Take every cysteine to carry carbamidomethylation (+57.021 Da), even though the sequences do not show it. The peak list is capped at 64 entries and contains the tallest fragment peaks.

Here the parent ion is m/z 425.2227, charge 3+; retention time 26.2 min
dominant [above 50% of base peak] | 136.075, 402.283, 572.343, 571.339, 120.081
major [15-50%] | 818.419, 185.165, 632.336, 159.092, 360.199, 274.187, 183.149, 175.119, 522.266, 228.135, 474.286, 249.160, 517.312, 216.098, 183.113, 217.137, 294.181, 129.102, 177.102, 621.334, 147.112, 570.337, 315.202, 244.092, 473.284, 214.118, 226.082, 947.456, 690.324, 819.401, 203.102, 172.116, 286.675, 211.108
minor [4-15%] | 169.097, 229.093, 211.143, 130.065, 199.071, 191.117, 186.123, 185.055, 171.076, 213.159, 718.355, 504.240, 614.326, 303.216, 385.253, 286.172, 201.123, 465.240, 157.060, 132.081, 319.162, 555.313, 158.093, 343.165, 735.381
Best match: IVNEWDDVRK [0.99]
Theoretical neutral mass: 1272.6463 Da
Error: +0.0 ppm
Bonds covered: 8 of 9
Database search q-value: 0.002
Protein match: Ecotropic viral integration site 5 protein (Evi5, P97366)
Protein positions: 141-150
Neutral mass: 1272.646 Da
Assignments:
| m/z | ion |
|---|---|
| 147.112 | y1 |
| 303.216 | y2 |
| 402.283 | y3 |
| 517.312 | y4 |
| 632.336 | y5 |
| 818.419 | y6 |
| 947.456 | y7 |
| 213.159 | b2 |
| 129.102 | y1-H2O |
| 385.253 | y3-NH3 |
| 614.326 | y5-H2O |
| 185.165 | a2 |
| 159.092 | imm W |

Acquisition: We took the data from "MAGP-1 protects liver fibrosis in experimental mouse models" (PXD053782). The sample analysed here came from Mus musculus. Digestion of the proteins employed trypsin. MS2 spectra: HCD, acquired on LTQ Orbitrap Elite.